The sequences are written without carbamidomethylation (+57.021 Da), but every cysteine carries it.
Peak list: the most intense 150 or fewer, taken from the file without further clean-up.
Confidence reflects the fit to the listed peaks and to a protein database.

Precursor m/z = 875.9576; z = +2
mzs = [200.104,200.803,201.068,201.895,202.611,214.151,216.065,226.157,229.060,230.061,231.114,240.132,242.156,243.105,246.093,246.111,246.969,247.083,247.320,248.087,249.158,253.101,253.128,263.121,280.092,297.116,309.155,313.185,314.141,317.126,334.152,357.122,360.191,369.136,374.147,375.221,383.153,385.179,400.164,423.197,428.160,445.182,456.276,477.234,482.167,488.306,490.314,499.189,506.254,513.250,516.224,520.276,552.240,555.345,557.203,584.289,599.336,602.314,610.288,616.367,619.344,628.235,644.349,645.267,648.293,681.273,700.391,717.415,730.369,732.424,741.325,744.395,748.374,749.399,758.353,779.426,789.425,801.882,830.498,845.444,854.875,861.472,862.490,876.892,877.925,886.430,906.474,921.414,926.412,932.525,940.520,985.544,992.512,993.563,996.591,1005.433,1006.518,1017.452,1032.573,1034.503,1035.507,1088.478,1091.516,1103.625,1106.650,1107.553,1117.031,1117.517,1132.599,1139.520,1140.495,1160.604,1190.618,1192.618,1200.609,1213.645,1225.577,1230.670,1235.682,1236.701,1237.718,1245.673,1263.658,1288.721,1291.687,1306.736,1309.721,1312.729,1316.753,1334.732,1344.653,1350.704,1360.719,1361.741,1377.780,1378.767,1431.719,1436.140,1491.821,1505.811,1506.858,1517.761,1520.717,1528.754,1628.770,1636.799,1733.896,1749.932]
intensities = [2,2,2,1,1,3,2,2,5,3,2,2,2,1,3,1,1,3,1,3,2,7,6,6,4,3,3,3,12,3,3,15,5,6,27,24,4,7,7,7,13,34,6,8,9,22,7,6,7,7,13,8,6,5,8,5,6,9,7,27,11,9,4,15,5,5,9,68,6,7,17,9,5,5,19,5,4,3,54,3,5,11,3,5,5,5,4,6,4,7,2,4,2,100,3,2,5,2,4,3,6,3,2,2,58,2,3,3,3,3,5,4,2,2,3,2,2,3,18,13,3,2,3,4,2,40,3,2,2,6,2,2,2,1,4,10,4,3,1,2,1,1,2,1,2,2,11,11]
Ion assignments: {"375.22": "y_3 +VEK", "488.31": "y_4 +I", "616.37": "y_5 +Q", "717.42": "y_6 +T", "830.50": "y_7 +L", "993.56": "y_8 +Y", "1106.65": "y_9 +L", "1235.68": "y_10 +E", "1306.74": "y_11 +A", "1377.78": "y_12 +A", "1505.81": "y_13 +Q", "246.09": "b_2 +MN", "374.15": "b_3 +Q", "445.18": "b_4 +A", "516.22": "b_5 +A", "645.27": "b_6 +E", "758.35": "b_7 +L", "921.41": "b_8 +Y", "1034.50": "b_9 +L", "599.34": "y_5-NH3", "700.39": "y_6-NH3", "1288.72": "y_11-H2O", "1360.72": "y_12-NH3", "744.40": "y_13-H2O++", "357.12": "b_3-NH3", "428.16": "b_4-NH3", "499.19": "b_5-NH3", "628.24": "b_6-NH3", "741.33": "b_7-NH3", "1017.45": "b_9-NH3", "1117.52": "b_10-H2O", "200.10": "internal QA", "477.23": "internal AELY"}
Ranking:
* MNQAAELYLTQIVEK 99%
Formula: C77H127N19O25S | Monoisotopic mass: 1749.8971 Da | Precursor mass error: +2.0 ppm | Intensity explained: 57% | Order taken from the database: M1-N2, V13-K15

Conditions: Organism of origin: Mus musculus. The sample: material: sperm from caudal epididymis; time: 8 weeks old; multiplexed genotypes: Tmem232 knockout and wild type. The protein sample was treated with trypsin for digestion. Run on timsTOF Pro. The peak lists were processed by MaxQuant, which moves fragments of known charge to their 1+ m/z.